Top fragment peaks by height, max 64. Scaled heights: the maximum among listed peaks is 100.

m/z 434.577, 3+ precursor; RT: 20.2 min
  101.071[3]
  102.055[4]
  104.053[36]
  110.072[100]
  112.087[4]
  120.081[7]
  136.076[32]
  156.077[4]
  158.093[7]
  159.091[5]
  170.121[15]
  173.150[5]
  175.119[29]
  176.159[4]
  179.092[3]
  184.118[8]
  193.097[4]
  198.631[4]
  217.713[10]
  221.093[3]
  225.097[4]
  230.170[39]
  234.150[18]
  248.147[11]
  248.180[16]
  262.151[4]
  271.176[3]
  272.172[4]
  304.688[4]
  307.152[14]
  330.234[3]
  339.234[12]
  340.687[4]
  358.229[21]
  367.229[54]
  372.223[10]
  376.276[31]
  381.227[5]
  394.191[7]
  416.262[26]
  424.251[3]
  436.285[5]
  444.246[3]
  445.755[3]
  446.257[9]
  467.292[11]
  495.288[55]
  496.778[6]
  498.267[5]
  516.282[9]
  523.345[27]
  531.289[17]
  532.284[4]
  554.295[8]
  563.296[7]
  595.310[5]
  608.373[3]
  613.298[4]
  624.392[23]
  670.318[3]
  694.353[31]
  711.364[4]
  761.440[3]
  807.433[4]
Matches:
1. (tmt)-QHIYDGALR	99%
Chemical formula: C55[13C]4H93N16[15N]O16
Calculated mass: 1300.7091 Da
Matched intensity: 49%
Bond coverage: 6 of 8
Protein: Mannosyl-oligosaccharide glucosidase (Mogs, O88941)
Protein's organism: Rattus norvegicus
Measured neutral mass: 1300.709 Da
Order not shown by the fragments: G6-L8
Ions assigned:
  101.071[3] "immonium Q"
  102.055[4] "?"
  104.053[36] "?"
  110.072[100] "immonium H"
  112.087[4] "immonium R-NH3"
  120.081[7] "?"
  136.076[32] "immonium Y"
  156.077[4] "?"
  158.093[7] "y1-NH3"
  159.091[5] "?"
  170.121[15] "?"
  173.150[5] "?"
  175.119[29] "y1"
  176.159[4] "?"
  179.092[3] "?"
  184.118[8] "?"
  193.097[4] "?"
  198.631[4] "?"
  217.713[10] "?"
  221.093[3] "?"
  225.097[4] "?"
  230.170[39] "intact tag"
  234.150[18] "?"
  248.147[11] "b2^2"
  248.180[16] "?"
  262.151[4] "?"
  271.176[3] "y2-NH3"
  272.172[4] "?"
  304.688[4] "b3^2"
  307.152[14] "?"
  330.234[3] "a1"
  339.234[12] "?"
  340.687[4] "?"
  358.229[21] "b1"
  367.229[54] "?"
  372.223[10] "?"
  376.276[31] "?"
  381.227[5] "?"
  394.191[7] "?"
  416.262[26] "y4"
  424.251[3] "?"
  436.285[5] "?"
  444.246[3] "?"
  445.755[3] "?"
  446.257[9] "?"
  467.292[11] "a2"
  495.288[55] "b2"
  496.778[6] "?"
  498.267[5] "?"
  516.282[9] "?"
  523.345[27] "?"
  531.289[17] "y5"
  532.284[4] "?"
  554.295[8] "?"
  563.296[7] "?"
  595.310[5] "?"
  608.373[3] "b3"
  613.298[4] "?"
  624.392[23] "?"
  670.318[3] "?"
  694.353[31] "y6"
  711.364[4] "?"
  761.440[3] "?"
  807.433[4] "y7"

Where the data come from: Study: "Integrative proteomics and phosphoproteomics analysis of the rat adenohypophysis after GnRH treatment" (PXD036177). Sample source (organism): Rattus norvegicus. Sample conditions: material: adenohypophysis; multiplexed conditions: negative control and GnRH (gonadorelin) treated. Enzyme: trypsin. Spectra were acquired by HCD fragmentation; the instrument was Q Exactive HF.